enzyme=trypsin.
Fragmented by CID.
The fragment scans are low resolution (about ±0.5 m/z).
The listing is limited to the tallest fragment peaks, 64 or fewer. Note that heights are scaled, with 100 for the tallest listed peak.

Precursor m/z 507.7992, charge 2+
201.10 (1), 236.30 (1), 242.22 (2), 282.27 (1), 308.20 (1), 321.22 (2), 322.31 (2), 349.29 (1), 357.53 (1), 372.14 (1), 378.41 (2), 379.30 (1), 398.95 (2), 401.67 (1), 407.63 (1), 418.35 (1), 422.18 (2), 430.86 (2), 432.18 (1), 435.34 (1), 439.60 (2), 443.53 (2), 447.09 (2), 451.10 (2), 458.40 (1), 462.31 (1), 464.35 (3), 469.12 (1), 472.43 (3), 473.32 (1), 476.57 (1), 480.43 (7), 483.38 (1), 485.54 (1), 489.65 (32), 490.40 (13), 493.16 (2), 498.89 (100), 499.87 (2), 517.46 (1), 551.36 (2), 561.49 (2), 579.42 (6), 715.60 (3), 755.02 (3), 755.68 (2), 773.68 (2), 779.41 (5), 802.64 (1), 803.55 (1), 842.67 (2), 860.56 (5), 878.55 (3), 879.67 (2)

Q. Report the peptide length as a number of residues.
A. 9 amino acid residues.

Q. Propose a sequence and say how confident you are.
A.
- EAVK[+8.0142]VTHSK[+8.0142]: confident, 99%

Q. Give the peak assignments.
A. 242.22 (y2); 398.95 (y7-H2O 2+); 430.86 (b8 2+); 443.53 (y8 2+); 480.43 (y4); 498.89 (precursor-H2O 2+); 579.42 (y5); 715.60 (y6); 755.68 (b7-H2O); 773.68 (b7); 842.67 (b8-H2O); 860.56 (b8)

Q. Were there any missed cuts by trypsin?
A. It has none.

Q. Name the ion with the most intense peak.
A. The identity of the m/z 498.89 peak is precursor-H2O 2+: the whole peptide after loss of water.